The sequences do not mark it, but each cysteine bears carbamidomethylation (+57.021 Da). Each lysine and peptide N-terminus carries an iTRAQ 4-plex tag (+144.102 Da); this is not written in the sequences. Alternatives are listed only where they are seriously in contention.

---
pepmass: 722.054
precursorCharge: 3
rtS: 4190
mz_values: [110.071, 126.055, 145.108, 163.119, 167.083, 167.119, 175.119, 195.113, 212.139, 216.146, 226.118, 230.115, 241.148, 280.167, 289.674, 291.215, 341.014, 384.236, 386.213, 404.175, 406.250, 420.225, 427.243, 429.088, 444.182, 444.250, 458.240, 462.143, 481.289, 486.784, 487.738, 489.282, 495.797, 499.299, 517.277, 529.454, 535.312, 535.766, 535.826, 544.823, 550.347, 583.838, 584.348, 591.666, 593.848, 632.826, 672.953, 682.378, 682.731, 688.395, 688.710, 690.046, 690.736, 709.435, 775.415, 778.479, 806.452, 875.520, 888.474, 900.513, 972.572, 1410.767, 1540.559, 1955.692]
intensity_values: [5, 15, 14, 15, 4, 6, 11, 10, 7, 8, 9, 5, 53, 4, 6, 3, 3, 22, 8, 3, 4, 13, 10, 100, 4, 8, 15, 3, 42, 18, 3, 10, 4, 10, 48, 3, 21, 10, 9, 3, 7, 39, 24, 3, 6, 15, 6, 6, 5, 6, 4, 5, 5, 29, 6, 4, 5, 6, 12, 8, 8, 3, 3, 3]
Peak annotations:
m/z 175.119: y1 +R
m/z 386.213: y3 +PN
m/z 499.299: y4 +I
m/z 709.435: y6 +PL
m/z 632.826: y11(2+)
m/z 216.146: b1 +A
m/z 384.236: b3 +PA
m/z 481.289: b4 +P
m/z 900.513: b8
m/z 486.784: y9-98(2+)
m/z 535.312: y10-98(2+)
m/z 583.838: y11-98(2+)
m/z 420.225: internal PPPQ
m/z 517.277: internal PPPPQ
m/z 145.108: whole tag
m/z 584.348: y11-98(2+) iso1
Candidate: APAPPPPQPPPPS[Phospho]PLIPNR 99%
PTMs: phosphorylation on S13; Explained intensity: 43%; Backbone bonds with an ion: 8 of 18; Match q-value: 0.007; Residues the ladder does not order: P2-A3, P5-Q8, P9-S13, P14-L15, P17-N18

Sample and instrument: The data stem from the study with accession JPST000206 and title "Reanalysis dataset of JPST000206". Sample organism: Homo sapiens. The proteins were cleaved with trypsin. Mass spectrometer used: LTQ Orbitrap Velos.